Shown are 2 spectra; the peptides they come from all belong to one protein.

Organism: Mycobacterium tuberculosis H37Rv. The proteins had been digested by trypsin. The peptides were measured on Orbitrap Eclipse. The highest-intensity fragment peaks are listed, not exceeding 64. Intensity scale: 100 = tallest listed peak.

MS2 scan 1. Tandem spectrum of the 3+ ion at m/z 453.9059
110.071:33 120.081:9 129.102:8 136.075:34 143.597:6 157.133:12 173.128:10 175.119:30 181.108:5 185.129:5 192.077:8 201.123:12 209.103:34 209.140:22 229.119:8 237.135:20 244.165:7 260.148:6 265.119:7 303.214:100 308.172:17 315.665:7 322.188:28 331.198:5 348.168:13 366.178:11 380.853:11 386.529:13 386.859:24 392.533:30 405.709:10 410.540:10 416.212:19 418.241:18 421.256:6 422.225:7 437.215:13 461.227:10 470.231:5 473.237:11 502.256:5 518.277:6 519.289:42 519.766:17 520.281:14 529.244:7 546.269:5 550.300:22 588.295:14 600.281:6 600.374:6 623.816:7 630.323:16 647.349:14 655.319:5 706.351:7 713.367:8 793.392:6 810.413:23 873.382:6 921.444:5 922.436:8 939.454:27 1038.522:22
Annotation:
- y(1) +R, 175.119
- y(2) +K, 303.214
- y(3) +D, 418.241
- y(4) +T, 519.289
- y(4)(2+), 260.148
- y(5) +Q, 647.349
- y(6) +Y, 810.413
- y(6)(2+), 405.709
- y(7) +E, 939.454
- y(7)(2+), 470.231
- y(8) +V, 1038.522
- y(8)(2+), 519.766
- y(9)(2+) +H, 588.295
- y(9)(3+), 392.533
- y(10)(2+) +A, 623.816
- y(10)(3+), 416.212
- b(2) +IA, 185.129
- b(3) +H, 322.188
- b(4) +V, 421.256
- b(5) +E, 550.300
- b(6) +Y, 713.367
- y(2)-NH3(2+), 143.597
- y(5)-NH3, 630.323
- y(5)-NH3(2+), 315.665
- y(6)-NH3, 793.392
- y(7)-H2O, 921.444
- y(7)-NH3, 922.436
- y(7)-H2O(2+), 461.227
- a(2), 157.133
- int(AH-CO), 181.108
- int(VE-CO), 201.123
- int(AH), 209.103
- int(HV-CO), 209.140
- int(VE), 229.119
- int(HV), 237.135
- int(AHV), 308.172
- int(HVE-H2O), 348.168
- int(HVE), 366.178
- int(AHVE), 437.215
- int(QTDK), 473.237
- int(HVEY), 529.244
- H immonium, 110.071
- Y immonium, 136.075
Best candidate: IAHVEYQTDKR
Estimated probability: 0.99
Other possibilities: none close

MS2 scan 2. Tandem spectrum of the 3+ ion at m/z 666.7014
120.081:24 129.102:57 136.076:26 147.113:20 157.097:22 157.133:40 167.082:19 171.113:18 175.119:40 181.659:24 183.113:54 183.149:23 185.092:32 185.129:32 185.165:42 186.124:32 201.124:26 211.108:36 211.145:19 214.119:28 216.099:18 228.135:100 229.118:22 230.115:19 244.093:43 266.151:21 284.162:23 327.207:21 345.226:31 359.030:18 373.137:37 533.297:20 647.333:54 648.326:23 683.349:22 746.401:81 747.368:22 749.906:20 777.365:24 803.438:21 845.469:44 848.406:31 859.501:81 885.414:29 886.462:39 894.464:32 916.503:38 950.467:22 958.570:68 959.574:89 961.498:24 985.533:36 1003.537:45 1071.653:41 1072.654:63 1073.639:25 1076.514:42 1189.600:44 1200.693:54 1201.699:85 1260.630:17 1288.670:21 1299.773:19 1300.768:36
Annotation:
- y(1) +K, 147.113
- y(5), 533.297
- y(8) +GIR, 859.501
- y(9) +V, 958.570
- y(10) +I, 1071.653
- y(11) +E, 1200.693
- y(12) +V, 1299.773
- b(2) +IN, 228.135
- b(3) +V, 327.207
- y(1)-H2O, 129.102
- b(2)-NH3, 211.108
- int(NEE), 373.137
Best candidate: INVNEEVEIVGIRPSTTK
Estimated probability: 0.99
Other possibilities: none close

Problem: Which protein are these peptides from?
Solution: Elongation factor Tu (tuf, P9WNN1).

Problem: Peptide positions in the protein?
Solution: IAHVEYQTDKR (67-77), INVNEEVEIVGIRPSTTK (238-255).

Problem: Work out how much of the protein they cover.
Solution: 29 out of 396 residues (7%).